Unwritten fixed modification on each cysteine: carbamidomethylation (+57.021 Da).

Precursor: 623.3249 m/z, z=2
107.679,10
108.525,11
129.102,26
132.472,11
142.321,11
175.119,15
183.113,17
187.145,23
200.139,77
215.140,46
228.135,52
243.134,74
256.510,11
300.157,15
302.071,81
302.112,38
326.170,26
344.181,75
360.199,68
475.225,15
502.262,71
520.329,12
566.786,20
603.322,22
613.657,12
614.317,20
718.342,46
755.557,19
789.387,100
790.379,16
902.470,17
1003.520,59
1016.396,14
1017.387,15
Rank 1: LETIADKDGQR, probability 0.99
Modifications: none
Precursor error: -0.7 ppm
Bonds covered: 9 of 10
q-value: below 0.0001
Protein match: Carbon-nitrogen hydrolase (BSQ49_01845, A0A3Q8C8N7)
Location: 55-65
Marked peaks:
- y1, 175.12
- a2, 215.14
- b2, 243.13
- internal-IAD, 300.16
- b3-H2O, 326.17
- b3, 344.18
- y3, 360.20
- y4, 475.23
- y9++, 502.26
- y10++, 566.79
- y5, 603.32
- prec-H2O++, 614.32
- y6, 718.34
- y7, 789.39
- y8, 902.47
- y9, 1003.52

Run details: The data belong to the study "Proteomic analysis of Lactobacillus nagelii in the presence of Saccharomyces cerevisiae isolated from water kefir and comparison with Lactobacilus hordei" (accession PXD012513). Recorded for this sample: organism: Liquorilactobacillus hordei; strain: TMW 1.1822; material: whole culture cells; treatment: none (single culture); time: 10 hour; medium: water kefir medium. Cleavage enzyme: trypsin. The peptide ions were fragmented by HCD; the mass spectrometer was Q Exactive HF.